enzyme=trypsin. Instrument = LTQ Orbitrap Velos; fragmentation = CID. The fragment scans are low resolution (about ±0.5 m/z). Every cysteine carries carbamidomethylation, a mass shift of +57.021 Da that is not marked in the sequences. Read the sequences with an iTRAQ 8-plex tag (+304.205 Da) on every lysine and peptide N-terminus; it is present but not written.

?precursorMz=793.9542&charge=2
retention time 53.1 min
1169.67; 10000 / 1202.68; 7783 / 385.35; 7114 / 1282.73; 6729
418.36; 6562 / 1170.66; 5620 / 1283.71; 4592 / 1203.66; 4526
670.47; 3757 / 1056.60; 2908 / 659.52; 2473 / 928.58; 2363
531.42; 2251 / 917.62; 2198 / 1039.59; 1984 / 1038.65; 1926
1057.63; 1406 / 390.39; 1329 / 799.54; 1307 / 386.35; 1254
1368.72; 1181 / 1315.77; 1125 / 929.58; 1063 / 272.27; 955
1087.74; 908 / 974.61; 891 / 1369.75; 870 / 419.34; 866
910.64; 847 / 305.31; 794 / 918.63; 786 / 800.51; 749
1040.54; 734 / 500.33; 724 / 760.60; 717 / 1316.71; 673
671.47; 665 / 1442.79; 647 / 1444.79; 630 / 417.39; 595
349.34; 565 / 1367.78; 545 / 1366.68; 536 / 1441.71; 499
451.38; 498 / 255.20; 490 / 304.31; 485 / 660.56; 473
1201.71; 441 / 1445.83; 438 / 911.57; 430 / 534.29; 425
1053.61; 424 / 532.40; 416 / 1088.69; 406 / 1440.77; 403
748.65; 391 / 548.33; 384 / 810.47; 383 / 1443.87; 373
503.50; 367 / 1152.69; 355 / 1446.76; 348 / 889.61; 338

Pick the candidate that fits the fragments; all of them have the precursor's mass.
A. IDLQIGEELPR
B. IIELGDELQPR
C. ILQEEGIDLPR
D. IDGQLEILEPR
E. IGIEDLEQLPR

The peptide is ILQEEGIDLPR (C). The b and y ions that match come to 6 for A, 7 for B, 16 for C, 4 for D and 7 for E.

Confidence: secure
Assignments:
272.27  y2
385.35  y3
500.33  y4
670.47  y6
799.54  y7
928.58  y8
1056.60  y9
1169.67  y10
418.36  b1
531.42  b2
659.52  b3
917.62  b5
974.61  b6
1087.74  b7
1202.68  b8
1315.77  b9
255.20  y2-NH3
1038.65  y9-H2O
1039.59  y9-NH3
1152.69  y10-NH3
390.39  a1
503.50  a2
760.60  a4
889.61  a5
386.35  y3 isotope
419.34  b1 isotope
532.40  b2 isotope
660.56  b3 isotope
671.47  y6 isotope
800.51  y7 isotope
918.63  b5 isotope
929.58  y8 isotope
1040.54  y9-NH3 isotope
1057.63  y9 isotope
1088.69  b7 isotope
1170.66  y10 isotope
1203.66  b8 isotope
1316.71  b9 isotope